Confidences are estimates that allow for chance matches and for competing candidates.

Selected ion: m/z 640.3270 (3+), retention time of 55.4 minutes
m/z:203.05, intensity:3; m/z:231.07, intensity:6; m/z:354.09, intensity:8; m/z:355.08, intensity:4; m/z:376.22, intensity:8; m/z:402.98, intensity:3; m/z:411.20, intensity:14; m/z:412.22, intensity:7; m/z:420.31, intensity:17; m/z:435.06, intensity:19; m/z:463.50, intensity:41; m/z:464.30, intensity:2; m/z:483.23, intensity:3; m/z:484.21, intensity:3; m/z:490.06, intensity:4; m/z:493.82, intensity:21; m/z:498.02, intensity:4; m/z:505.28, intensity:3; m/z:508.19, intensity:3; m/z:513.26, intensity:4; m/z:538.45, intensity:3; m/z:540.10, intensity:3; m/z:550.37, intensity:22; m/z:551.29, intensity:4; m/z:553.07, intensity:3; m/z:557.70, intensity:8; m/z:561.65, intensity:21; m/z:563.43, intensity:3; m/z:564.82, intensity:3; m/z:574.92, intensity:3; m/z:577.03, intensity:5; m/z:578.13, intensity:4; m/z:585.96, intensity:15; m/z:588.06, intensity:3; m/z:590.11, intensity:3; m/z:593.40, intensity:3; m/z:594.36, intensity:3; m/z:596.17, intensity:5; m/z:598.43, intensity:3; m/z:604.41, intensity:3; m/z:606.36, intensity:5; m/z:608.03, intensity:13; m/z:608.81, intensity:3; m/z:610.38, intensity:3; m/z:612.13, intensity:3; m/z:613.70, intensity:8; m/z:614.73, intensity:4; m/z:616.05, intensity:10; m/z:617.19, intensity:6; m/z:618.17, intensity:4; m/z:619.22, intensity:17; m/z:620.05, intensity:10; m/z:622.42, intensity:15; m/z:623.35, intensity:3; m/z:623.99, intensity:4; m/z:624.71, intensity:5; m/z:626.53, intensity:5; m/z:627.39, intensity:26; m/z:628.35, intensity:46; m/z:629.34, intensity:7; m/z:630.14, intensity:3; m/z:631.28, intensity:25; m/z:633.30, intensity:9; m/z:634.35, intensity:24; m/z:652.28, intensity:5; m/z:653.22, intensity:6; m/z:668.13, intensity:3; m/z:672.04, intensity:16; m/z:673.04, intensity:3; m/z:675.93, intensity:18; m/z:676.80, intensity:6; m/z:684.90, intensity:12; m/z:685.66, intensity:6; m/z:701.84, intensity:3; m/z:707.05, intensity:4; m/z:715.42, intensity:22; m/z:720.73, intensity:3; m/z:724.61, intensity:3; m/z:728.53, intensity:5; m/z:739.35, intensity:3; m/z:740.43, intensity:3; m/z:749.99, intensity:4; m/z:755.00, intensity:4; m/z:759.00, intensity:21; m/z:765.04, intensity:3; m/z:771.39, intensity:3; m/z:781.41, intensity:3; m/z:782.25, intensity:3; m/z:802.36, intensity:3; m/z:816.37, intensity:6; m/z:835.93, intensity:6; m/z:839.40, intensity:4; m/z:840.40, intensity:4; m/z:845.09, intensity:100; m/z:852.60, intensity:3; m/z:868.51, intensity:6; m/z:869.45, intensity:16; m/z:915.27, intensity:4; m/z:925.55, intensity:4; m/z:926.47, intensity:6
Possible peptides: {"TEGDSSATALFPQTHK(+229.16)": "confident, 99%"}
Molecular formula: C80[13C]4H132N21[15N]O29
Precursor mass error: -2.3 ppm
Order not shown by the fragments: T1-E2, G3-D4, A7-T8, P12-T14
Assigned peaks: b2 at 231.07; y1 at 376.22; y5(2+) at 420.31; y6(2+) at 493.82; y2 at 513.26; y7(2+) at 550.37; y8(2+) at 585.96; y9-H2O(2+) at 627.39; precursor-H2O(3+) at 634.35; y10(2+) at 672.04; y11(2+) at 715.42; y12(2+) at 759.00; y5 at 839.40; y14(2+) at 845.09

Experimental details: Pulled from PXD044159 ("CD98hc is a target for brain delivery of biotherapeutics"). Sample from Homo sapiens. Brain capillaries lysed in DDM buffer, sonicated, reduced/alkylated, TCA-precipitated, LysC/trypsin digested, TMT 10-plex labelled, pooled, high-pH reversed-phase fractionated into 8 fractions; LC-MS2/MS3 on Orbitrap Fusion. Peptides were generated by digestion with trypsin. The instrument was Orbitrap Fusion, and the fragmentation method was CID. Low-resolution MS/MS; allow 0.5 m/z on fragment masses.